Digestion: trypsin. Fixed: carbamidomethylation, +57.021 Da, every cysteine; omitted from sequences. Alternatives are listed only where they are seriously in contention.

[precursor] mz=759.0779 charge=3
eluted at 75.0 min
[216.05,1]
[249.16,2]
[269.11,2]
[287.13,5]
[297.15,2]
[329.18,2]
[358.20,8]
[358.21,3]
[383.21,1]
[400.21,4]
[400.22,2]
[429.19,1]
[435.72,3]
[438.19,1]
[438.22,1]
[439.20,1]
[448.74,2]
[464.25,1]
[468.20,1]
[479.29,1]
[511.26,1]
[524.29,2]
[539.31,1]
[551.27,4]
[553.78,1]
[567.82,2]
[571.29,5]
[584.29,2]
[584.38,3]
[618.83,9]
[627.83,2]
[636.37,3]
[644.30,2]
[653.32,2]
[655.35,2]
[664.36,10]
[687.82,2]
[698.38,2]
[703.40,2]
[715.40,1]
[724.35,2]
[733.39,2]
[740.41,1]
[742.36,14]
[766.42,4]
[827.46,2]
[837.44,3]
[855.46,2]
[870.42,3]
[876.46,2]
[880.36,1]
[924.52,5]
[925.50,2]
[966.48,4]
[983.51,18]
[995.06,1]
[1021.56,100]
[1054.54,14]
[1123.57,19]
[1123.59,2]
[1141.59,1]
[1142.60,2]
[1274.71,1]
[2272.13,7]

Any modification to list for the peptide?
None.

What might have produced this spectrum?
1. SAQLGDAVQLASLPPAGDILPNK (secure)

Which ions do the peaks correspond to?
- 1021.56: y10
- 1123.57: b12-18
- 983.51: b10
- 1054.54: b11
- 742.36: b8
- 924.52: y9
- 287.13: b3
- 966.48: b10-17
- 870.42: b9
- 584.38: y5
- 358.21: y3
- 567.82: y11^2+
- 703.40: y14^2+
- 1142.60: b12 13C
- 827.46: y8
- 724.35: b8-18
- 400.22: b4
- 1274.71: y13-18
- 995.06: y20^2+
- 1141.59: b12

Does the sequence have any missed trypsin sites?
Missed cleavages: none.

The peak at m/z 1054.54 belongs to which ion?
Identity of m/z 1054.54: b11 - the first 11 residues (SAQLGDAVQLA), charge 1+.

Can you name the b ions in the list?
b3, b4, b8, b9, b10, b11 and b12.

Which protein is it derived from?
Chymotrypsin-like elastase family member 3A (CELA3A, P09093, Homo sapiens), residues 132 to 154.